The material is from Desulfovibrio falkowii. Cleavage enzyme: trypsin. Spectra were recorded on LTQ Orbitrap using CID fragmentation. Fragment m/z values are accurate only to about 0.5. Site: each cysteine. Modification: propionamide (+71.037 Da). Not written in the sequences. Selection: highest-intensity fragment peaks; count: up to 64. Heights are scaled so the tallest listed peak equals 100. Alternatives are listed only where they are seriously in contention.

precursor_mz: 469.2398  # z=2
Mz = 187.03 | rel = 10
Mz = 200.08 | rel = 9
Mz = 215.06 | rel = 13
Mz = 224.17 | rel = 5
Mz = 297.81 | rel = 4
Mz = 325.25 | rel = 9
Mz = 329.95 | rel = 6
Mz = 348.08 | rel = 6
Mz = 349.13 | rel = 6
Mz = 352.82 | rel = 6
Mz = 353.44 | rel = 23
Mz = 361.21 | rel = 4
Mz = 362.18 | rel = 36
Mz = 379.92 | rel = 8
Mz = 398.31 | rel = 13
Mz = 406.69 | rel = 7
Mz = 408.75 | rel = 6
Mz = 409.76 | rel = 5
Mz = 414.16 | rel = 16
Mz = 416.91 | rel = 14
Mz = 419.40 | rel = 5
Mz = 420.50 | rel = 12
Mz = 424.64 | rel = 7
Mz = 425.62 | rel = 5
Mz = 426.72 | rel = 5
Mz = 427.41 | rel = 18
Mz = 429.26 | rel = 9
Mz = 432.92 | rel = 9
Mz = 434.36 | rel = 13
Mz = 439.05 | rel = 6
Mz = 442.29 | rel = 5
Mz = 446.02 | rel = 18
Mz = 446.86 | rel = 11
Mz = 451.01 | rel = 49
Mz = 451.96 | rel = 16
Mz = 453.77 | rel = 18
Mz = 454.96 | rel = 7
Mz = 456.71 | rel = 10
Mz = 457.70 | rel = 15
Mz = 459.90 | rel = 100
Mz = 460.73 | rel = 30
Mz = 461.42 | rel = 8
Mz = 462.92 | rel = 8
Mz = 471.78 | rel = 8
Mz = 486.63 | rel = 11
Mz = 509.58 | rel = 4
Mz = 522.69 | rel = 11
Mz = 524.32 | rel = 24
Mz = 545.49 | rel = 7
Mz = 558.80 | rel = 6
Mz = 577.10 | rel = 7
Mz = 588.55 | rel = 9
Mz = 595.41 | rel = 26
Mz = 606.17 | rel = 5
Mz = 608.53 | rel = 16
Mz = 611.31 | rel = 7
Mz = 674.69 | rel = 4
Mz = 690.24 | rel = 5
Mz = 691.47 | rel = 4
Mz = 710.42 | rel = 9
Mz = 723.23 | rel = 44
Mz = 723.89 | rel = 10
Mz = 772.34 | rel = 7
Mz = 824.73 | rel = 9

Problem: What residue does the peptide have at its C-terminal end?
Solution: R = arginine.

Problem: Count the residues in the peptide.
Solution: A total of 8 residues.

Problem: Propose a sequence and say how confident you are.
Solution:
* ITQAYADR	confident

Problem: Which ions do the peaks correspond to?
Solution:
187.03  a2
215.06  b2
361.21  y3
362.18  y6++
414.16  b4
459.90  precursor-H2O++
524.32  y4
723.23  y6

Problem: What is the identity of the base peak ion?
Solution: The ion precursor-H2O++ accounts for m/z 459.90: the whole peptide after loss of water.

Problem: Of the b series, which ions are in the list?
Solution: b2 and b4.

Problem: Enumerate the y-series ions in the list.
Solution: y3, y4 and y6.